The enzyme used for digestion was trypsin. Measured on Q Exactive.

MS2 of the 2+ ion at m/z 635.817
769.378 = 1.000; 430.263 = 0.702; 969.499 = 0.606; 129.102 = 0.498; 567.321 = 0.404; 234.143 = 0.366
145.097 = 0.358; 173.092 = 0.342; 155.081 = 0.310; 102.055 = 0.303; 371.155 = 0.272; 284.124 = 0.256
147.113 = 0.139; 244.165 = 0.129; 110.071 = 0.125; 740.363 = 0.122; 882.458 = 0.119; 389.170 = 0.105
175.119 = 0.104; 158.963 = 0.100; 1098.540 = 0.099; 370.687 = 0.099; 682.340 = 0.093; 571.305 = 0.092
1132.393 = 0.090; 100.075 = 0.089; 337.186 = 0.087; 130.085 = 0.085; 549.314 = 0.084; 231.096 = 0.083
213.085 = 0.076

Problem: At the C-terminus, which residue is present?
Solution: It is lysine (K).

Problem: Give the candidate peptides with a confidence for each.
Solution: ATESISDHPVSK
Estimated probability: 99%

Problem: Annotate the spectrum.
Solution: 147.113 (y1); 234.143 (y2); 430.263 (y4); 567.321 (y5); 682.340 (y6); 769.378 (y7); 882.458 (y8); 969.499 (y9); 1098.540 (y10); 173.092 (b2); 389.170 (b4); 129.102 (y1-18); 130.085 (y1-17); 549.314 (y5-18); 155.081 (b2-18); 284.124 (b3-18); 371.155 (b4-18); 145.097 (a2); 213.085 (internal-TE-18); 231.096 (internal-TE); 102.055 (Imm-E); 110.071 (Imm-H)

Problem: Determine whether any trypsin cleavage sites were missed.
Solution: Missed cleavages: none.